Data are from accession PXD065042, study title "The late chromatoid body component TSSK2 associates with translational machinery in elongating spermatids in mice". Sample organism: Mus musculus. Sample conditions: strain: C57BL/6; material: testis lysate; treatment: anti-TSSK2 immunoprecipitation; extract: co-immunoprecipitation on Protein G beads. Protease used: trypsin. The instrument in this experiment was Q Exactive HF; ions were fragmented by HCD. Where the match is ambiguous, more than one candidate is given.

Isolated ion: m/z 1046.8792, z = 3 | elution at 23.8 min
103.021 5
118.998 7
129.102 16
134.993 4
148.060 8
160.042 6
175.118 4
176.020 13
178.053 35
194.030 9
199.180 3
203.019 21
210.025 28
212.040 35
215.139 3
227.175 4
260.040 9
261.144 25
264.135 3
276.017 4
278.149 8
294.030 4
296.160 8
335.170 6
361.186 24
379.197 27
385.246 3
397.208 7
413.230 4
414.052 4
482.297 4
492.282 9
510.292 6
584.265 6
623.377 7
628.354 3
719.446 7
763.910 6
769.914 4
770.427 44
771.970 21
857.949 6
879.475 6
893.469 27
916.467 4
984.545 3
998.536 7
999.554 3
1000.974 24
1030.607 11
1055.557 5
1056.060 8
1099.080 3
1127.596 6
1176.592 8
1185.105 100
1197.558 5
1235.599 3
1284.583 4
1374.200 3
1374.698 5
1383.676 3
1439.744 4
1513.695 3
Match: RQQPPGPRQPIAAETSAPINSGDPPTTILE
Confidence in the match: very likely, 90%
Other candidates: none found
Chemical formula: C135H220N40O46
Mass error: +1.7 ppm
Backbone bonds with an ion: 12 of 29
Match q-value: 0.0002
Organism: Mus musculus
Order taken from the database: R1-Q3, P4-I11, A12-E14, T15-S16, P18-I19, P24-I28
Peaks accounted for: 1185.105: b23²⁺ | 770.427: y7 | 893.469: b17²⁺ | 261.144: y2 | 1056.060: b20²⁺ isotope | 148.060: y1 | 1176.592: b23-NH3²⁺ | 296.160: int(PPT) | 278.149: int(PPT-H2O) | 623.377: int(PPTTIL) | 998.536: b19²⁺ | 397.208: int(PPTT) | 510.292: int(PPTTI) | 1127.596: b22²⁺ | 763.910: b14²⁺ | 857.949: b16²⁺ | 584.265: int(PINSGD) | 1374.698: b27-NH3²⁺ | 1055.557: b20²⁺ | 1439.744: b28²⁺ | 413.230: b3 | 628.354: b11²⁺ | 1374.200: b27-H2O²⁺ | 1099.080: b21²⁺